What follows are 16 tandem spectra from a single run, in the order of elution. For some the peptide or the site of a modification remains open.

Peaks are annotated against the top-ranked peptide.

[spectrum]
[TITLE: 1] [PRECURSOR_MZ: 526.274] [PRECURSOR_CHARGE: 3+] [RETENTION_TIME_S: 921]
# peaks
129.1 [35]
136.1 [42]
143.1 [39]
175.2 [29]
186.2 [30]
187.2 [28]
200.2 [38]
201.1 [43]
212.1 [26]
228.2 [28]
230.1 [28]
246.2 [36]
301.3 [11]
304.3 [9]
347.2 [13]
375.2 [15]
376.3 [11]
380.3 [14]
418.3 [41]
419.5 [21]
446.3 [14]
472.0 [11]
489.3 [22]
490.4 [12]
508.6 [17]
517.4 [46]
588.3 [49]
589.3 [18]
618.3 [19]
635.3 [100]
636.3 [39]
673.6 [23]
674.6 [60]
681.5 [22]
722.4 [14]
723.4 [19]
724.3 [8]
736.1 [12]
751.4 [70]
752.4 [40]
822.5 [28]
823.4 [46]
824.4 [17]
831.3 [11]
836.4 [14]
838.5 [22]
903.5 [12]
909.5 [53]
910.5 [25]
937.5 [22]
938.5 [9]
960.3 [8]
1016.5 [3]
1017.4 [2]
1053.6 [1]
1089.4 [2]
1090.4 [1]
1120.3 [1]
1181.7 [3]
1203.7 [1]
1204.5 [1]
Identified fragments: none
Assignment: no confident match

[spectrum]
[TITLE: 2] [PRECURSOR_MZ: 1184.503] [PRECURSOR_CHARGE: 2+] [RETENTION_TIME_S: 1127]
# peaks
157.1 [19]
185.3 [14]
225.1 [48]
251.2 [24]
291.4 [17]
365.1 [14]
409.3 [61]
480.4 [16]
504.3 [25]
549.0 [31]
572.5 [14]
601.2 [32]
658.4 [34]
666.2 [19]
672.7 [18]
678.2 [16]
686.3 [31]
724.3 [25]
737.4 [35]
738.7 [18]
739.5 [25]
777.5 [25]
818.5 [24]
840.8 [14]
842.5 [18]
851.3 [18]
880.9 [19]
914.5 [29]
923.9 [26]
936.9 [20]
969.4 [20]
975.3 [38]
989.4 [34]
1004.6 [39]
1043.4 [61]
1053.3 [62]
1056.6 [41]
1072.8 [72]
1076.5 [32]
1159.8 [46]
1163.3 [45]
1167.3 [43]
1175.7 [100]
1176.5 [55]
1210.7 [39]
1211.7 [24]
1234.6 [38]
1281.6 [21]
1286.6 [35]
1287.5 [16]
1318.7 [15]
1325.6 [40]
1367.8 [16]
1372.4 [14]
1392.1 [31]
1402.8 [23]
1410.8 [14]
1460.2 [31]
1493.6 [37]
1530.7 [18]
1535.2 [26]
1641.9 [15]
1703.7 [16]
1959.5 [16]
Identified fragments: y1-H2O 157.1; b2 225.1; y3 365.1; b4 409.3; y4 480.4; b5-H2O 504.3; b7 666.2; y6-H2O 678.2; b8 737.4; y17^2 923.9; y9 1043.4; y20^2 1072.8; parent-H2O^2 1175.7; b12 1210.7; b12 13C 1211.7; y11 1286.6; y11 13C 1287.5; b13 1325.6; y13 1530.7; y18 1959.5
Assignment: HSLALGSATEDKDSMETDDCSR
Assignment confidence: 90%
Source protein: Nucleoporin NUP188 (NUP188, Q5SRE5)

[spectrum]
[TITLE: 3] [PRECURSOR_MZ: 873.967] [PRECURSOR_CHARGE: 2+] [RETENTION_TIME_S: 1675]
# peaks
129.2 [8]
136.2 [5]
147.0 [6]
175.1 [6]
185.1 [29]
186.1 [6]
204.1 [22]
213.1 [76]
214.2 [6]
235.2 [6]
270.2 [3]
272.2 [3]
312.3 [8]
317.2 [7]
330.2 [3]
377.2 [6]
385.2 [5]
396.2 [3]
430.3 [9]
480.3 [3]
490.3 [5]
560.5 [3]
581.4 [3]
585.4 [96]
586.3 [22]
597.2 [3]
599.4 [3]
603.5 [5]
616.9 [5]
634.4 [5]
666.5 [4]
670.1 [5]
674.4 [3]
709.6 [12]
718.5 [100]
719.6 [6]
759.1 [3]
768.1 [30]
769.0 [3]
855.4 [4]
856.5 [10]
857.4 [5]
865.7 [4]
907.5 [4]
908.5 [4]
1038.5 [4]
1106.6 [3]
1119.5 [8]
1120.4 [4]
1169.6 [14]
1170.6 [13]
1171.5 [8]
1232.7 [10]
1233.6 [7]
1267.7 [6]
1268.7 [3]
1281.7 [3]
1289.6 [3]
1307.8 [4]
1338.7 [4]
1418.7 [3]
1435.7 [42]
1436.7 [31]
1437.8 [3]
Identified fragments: none
Assignment: no peptide assigned

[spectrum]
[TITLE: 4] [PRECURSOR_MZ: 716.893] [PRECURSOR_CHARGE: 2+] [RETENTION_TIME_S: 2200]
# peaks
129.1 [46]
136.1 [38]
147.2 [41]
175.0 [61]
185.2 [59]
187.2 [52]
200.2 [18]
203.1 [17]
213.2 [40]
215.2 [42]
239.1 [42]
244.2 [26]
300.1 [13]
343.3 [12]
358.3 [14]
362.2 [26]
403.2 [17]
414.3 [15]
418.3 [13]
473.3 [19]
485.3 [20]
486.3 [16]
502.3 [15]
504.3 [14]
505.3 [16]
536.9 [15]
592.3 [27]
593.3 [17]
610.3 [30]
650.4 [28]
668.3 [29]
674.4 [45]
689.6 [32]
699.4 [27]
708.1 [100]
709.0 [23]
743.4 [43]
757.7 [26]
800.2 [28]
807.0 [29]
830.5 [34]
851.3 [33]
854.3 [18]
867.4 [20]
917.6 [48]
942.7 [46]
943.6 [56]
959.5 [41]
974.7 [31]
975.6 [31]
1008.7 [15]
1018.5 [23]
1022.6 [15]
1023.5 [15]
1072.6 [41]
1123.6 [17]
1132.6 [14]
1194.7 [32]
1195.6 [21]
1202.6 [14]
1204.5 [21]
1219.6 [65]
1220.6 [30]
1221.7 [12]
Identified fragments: none
Assignment: unassigned

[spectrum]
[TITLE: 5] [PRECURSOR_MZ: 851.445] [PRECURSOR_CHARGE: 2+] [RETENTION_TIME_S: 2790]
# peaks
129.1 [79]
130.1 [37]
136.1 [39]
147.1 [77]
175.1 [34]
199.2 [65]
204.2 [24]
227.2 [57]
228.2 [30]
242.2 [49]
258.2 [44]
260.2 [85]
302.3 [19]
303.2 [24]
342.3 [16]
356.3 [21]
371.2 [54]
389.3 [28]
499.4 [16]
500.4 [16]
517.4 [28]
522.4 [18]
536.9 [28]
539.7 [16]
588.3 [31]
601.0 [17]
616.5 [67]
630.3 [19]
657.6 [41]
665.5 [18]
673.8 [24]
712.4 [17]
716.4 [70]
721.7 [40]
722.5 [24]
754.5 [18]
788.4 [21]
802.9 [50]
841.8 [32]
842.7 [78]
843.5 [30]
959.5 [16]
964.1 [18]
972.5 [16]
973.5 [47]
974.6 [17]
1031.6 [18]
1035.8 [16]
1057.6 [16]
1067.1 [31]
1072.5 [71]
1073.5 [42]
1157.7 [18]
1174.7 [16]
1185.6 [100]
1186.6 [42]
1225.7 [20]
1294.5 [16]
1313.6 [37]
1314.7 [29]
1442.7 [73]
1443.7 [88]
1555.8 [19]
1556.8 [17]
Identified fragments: y1-H2O 129.1; y1 147.1; a2 199.2; b2 227.2; y2-H2O 242.2; y2 260.2; b3 356.3; b7^2 or y3-H2O 371.2; y3 389.3; y4-H2O 499.4; y4 517.4; b10^2 536.9; y11^2 616.5; y5 630.3; b12^2 657.6; y12^2 673.8; y6-NH3 712.4; parent-H2O^2 842.7; b9 973.5; b9 13C 974.6; b10 1072.5; b10 13C 1073.5; y10 1174.7; b11 1185.6; b11 13C 1186.6; b12 1313.6; b12 13C 1314.7; b13 1442.7; b14 1555.8; b14 13C 1556.8
Assignment: LIEDGRGCEVIQEIK
Assignment confidence: 90%
Source protein: RNA-binding protein RO60 (RO60, P10155)

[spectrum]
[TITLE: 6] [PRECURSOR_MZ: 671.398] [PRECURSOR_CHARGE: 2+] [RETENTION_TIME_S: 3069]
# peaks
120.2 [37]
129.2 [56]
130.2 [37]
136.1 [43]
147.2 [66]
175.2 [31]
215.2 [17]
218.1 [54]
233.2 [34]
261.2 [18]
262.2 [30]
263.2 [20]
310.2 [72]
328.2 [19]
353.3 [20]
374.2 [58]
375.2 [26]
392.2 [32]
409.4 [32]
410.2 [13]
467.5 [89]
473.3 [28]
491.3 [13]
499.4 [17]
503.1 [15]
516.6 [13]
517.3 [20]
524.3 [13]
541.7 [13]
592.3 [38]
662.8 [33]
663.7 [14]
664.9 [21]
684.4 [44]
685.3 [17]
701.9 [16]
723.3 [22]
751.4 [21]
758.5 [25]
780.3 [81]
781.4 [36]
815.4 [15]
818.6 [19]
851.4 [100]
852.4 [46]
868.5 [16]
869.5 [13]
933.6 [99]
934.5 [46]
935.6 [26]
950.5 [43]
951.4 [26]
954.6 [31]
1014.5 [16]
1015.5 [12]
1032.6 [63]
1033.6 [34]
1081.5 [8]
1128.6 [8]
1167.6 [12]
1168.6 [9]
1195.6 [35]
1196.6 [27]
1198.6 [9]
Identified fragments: y1-H2O 129.2; y1 147.2; b3-H2O 310.2; b3 328.2; y4 517.3; parent-H2O^2 662.8; y6 758.5; y7-H2O 868.5; b8 954.6; y8 1014.5; y8 13C 1015.5; b10 1195.6; b10 13C 1196.6
Assignment: KQAKQIQEQLK
Assignment confidence: 55%
Lower-ranked matches: another sequence or form (confidence 45%)

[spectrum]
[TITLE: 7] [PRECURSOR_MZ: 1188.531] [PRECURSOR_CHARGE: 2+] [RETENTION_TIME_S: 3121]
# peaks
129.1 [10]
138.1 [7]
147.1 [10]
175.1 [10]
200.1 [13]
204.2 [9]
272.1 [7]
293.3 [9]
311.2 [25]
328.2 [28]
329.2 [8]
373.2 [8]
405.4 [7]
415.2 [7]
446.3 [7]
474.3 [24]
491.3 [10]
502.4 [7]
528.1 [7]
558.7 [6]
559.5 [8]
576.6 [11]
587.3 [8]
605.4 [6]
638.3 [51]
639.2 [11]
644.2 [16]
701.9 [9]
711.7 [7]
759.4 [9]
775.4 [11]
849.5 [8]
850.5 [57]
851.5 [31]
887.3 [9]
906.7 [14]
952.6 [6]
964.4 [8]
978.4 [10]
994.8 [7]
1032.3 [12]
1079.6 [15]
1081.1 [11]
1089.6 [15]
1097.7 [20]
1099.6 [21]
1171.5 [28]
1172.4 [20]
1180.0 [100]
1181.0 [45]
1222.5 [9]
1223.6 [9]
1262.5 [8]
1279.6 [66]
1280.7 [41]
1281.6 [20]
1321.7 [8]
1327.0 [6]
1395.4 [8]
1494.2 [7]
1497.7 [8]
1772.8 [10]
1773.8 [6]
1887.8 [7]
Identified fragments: b2 200.1; b3-NH3 311.2; b3 328.2; b4-NH3 474.3; b4 491.3; b5-NH3 587.3; y4 638.3; y4 13C 639.2; b6-NH3 644.2; b7-NH3 775.4; y14-H2O^2 849.5; y6 850.5; y6 13C 851.5; b9-H2O 964.4; y7 978.4; y9 1222.5; a12 1223.6; y10 1279.6; y10 13C 1280.7; y12 1497.7; y15 1772.8; y15 13C 1773.8
Assignment: QAQYLGMSCDGPFKPDHYRY
Assignment confidence: 90%
Source protein: Adenosylhomocysteinase (AHCY, P23526)

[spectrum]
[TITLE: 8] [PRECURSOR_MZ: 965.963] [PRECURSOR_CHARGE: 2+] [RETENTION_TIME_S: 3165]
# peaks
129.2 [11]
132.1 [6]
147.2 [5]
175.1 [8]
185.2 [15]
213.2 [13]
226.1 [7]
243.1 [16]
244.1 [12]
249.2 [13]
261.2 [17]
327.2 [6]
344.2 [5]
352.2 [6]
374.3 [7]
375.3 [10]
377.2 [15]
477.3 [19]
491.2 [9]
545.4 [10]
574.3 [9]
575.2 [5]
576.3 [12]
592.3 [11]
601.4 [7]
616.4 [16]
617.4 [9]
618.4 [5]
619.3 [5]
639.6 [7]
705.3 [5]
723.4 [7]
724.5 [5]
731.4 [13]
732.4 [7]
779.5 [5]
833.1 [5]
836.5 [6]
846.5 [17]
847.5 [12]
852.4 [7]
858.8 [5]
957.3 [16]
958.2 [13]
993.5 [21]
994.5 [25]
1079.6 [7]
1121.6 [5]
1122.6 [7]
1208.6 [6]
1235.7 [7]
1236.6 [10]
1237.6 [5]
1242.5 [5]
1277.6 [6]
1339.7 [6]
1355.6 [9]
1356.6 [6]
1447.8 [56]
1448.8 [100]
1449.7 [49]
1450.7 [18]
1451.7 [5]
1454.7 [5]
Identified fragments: y1-H2O 129.2; y1 147.2; y2-H2O 243.1; b2 249.2; y2 261.2; y3 374.3; b3 377.2; y4 477.3; b4 491.2; b5-H2O 574.3; y5 576.3; b5 592.3; b6-H2O 705.3; b6 723.4; b13^2 779.5; y14-H2O^2 833.1; y7 836.5; b7 852.4; parent-H2O^2 957.3; y9 1079.6; y10 1208.6; b10 1242.5; y11 1339.7; b11 1355.6; b11 13C 1356.6; b12 1454.7
Assignment: [-17.0265]-QHQNTMEDKFIVCLNK
Assignment confidence: 90%
Source protein: DNA-dependent protein kinase catalytic subunit (PRKDC, P78527)

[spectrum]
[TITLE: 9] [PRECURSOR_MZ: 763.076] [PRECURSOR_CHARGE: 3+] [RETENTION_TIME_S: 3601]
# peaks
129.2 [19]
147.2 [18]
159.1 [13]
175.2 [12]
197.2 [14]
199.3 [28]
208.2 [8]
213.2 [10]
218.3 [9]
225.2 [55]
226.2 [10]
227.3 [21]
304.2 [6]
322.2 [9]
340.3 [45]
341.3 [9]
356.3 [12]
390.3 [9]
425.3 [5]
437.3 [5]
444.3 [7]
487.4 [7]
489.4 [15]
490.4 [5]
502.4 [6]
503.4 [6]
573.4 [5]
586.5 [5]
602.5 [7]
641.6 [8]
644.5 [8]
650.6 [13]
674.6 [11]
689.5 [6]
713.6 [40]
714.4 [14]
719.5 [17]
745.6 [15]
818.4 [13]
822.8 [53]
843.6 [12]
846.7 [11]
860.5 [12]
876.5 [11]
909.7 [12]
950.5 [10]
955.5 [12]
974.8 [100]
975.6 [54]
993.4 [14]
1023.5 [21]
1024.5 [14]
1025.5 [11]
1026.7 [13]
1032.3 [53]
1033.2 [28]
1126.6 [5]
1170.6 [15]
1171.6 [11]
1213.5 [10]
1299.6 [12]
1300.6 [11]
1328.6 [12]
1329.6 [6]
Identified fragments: y1-H2O 129.2; y1 147.2; a2 197.2; b2-NH3 208.2; y2 218.3; b2 225.2; b3-H2O 322.2; b3 340.3; y4 390.3; b4 437.3; y5 489.4; y5 13C 490.4; y6 602.5; b11^2 644.5; y7 689.5; b15^2 843.6; y18^2 974.8; b19-H2O^2 1026.7; y19^2 1032.3
Assignment: SHDPEEAIRHDVIVSIVTAAK
Assignment confidence: 95%
Formula: C99H163N29O33 | Share of listed intensity explained: 39% | Source protein: Sister chromatid cohesion protein PDS5 homolog B (PDS5B, Q9NTI5)

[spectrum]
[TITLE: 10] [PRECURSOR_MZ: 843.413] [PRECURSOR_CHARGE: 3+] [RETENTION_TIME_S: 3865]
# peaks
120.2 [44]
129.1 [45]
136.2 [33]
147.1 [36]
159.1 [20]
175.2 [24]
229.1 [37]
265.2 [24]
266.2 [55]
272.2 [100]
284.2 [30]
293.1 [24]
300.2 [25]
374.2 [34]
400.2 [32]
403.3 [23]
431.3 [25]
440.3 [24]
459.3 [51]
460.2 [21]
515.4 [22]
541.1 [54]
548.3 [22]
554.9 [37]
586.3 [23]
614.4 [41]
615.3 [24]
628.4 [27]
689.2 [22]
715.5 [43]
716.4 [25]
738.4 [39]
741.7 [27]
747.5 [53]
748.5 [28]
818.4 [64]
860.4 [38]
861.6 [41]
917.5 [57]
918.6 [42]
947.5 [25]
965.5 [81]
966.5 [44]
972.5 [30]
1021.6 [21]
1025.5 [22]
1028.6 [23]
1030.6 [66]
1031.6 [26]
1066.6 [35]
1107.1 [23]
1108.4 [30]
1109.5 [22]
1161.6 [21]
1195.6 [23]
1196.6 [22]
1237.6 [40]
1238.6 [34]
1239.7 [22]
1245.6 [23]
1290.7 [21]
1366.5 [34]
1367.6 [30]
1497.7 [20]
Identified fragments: none
Assignment: not identified

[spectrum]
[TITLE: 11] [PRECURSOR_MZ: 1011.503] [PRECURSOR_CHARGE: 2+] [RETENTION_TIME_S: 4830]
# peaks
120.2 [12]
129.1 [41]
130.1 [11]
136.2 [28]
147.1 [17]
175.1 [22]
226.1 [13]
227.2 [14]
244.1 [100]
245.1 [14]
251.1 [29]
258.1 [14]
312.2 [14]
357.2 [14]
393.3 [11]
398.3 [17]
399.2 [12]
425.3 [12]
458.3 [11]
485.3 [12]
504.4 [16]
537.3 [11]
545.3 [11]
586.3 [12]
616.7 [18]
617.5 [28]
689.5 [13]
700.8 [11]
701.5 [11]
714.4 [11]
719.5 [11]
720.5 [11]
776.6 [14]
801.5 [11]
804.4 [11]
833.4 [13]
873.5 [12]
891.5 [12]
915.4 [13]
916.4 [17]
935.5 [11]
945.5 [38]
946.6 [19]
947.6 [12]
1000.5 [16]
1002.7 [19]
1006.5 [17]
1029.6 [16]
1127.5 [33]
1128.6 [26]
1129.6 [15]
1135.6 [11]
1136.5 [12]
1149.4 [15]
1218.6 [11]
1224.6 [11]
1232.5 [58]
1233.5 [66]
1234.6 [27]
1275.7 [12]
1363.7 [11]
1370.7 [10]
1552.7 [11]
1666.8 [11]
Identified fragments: Imm-F 120.2; y1-H2O 129.1; y1 147.1; y2-H2O 226.1; y2-NH3 227.2; y2 244.1; b2-H2O 258.1; y3 357.2; b4 504.4; b7 804.4; b15^2 833.4; y8 873.5; b8 935.5; parent-H2O^2 1002.7; b10 1149.4; y11 1218.6; b14 1552.7
Assignment: KFLDGNEMTLADCNLLPK
Assignment confidence: 90%
Source protein: Chloride intracellular channel protein 4 (CLIC4, Q9Y696)

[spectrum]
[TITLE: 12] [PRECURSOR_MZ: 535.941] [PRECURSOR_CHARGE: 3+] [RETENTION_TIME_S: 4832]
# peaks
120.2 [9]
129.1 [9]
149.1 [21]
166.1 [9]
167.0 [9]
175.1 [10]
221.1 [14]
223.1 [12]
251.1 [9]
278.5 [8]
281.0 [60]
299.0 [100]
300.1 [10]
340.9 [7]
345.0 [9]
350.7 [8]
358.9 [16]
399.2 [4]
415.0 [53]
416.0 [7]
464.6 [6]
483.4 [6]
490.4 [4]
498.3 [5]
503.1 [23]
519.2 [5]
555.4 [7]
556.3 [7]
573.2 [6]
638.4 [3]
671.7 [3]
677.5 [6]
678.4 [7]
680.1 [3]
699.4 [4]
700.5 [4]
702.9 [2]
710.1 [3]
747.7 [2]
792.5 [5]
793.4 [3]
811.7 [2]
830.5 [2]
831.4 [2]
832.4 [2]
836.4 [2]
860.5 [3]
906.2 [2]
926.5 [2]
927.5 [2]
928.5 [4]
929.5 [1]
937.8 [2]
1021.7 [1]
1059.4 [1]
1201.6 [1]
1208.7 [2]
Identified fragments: none
Assignment: not identified

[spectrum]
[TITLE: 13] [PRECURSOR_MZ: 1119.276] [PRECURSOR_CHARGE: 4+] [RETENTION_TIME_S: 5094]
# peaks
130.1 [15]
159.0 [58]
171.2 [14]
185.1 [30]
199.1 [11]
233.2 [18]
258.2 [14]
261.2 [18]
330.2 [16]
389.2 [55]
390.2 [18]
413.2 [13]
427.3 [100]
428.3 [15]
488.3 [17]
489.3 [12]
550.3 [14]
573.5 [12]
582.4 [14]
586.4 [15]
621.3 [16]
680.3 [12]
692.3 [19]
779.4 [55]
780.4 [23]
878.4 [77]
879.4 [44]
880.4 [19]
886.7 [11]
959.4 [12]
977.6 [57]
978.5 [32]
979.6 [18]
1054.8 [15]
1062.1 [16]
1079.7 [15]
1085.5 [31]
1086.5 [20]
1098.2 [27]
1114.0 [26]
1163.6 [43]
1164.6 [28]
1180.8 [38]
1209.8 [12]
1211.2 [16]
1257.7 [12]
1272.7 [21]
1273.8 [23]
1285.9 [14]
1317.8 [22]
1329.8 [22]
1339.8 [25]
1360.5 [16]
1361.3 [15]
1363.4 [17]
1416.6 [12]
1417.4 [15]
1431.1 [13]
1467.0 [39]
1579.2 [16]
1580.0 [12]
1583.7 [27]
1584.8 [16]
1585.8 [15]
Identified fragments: none
Assignment: no confident match

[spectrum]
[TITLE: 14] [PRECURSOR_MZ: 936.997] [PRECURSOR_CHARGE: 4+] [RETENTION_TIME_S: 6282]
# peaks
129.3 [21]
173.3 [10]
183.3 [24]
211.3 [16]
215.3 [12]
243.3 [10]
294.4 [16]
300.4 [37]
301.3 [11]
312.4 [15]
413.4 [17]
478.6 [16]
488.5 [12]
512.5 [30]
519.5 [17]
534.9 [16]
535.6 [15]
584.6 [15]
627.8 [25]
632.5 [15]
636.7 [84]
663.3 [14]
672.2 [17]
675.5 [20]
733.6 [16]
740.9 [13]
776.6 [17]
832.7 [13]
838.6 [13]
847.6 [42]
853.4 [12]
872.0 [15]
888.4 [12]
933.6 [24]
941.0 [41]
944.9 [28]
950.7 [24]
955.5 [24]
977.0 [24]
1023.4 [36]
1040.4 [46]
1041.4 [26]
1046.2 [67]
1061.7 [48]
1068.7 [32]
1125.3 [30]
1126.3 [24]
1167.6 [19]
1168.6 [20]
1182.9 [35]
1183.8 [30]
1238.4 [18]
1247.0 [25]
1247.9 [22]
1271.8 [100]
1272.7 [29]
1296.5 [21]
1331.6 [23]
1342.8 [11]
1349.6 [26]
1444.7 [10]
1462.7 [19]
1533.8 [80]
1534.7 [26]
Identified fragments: none
Assignment: none found

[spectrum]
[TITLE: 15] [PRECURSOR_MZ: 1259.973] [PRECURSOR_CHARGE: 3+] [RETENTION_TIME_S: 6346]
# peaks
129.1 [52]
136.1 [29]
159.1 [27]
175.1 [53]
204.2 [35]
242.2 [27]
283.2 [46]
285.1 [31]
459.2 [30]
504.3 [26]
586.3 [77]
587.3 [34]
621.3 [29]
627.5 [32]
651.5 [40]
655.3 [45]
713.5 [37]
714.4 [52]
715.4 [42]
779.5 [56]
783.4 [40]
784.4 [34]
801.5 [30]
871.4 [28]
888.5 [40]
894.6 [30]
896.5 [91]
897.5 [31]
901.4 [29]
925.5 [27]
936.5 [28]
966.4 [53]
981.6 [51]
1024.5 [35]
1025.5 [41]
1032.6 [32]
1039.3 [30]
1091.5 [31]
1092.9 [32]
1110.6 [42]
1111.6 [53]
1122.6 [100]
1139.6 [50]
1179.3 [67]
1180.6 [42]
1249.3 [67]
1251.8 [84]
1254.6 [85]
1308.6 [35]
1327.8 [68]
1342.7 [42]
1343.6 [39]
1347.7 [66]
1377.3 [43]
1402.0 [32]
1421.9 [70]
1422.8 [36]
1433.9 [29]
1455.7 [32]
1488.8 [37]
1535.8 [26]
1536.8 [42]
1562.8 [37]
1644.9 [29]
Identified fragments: y1 175.1; y4 504.3; y10^2 621.3; y5 651.5; b5 or b11^2 655.3; y6 779.5; b6 783.4; y7 894.6; b7 896.5; b7 13C 897.5; b17^2 966.4; y8 981.6; b8 1024.5; y9 1110.6; b20^2 1111.6; y21^2 1179.3; b10 1251.8; b11 1308.6; y11 1342.7; y11 13C 1343.6; b12 1421.9; b12 13C 1422.8; b26-H2O^2 1433.9; y12 1455.7; b13 1535.8; y28^2 1562.8
Assignment: FQEHLQLQNLGINPANIGFSTLTMESDKFICIR
Assignment confidence: 90%
Source protein: Clathrin heavy chain 1 (CLTC, Q00610)

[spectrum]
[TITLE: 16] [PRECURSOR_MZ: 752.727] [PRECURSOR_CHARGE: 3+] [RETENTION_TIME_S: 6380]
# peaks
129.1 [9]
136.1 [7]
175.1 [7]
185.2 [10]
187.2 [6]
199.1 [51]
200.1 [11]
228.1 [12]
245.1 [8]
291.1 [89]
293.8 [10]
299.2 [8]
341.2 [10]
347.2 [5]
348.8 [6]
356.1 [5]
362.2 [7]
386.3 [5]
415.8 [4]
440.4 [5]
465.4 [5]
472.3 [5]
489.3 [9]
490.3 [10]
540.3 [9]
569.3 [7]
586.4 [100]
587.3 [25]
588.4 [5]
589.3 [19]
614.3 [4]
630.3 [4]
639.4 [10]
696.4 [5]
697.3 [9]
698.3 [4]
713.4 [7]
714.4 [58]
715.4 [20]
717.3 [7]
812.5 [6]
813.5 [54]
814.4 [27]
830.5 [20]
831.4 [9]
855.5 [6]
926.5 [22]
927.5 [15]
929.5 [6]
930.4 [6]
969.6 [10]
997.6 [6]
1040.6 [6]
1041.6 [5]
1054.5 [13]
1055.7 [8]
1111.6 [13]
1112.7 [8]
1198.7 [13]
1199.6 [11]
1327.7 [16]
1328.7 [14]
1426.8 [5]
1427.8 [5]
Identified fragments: none
Assignment: no confident match

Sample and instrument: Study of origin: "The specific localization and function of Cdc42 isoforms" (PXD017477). Biological source: Homo sapiens. The study asks whether the two splice isoforms of CDC42, the ubiquitous (CDC42u) and the brain isoform (CDC42b), bind different partners. GFP-tagged constitutively active forms of each isoform, and a GFP-only control, were expressed in HEK cells and pulled down with GFP-Trap beads. Co-precipitated proteins were identified by LC-MS/MS with 4 replicates per condition. Recorded for this sample: strain: HEK; material: cell lysate; extract: GFP-Trap immunoprecipitation, on-bead trypsin/LysC digest; time: 2 days after transfection. Digestion: trypsin. Data were collected with HCD fragmentation on Orbitrap Fusion. Low-resolution MS/MS; allow 0.5 m/z on fragment masses.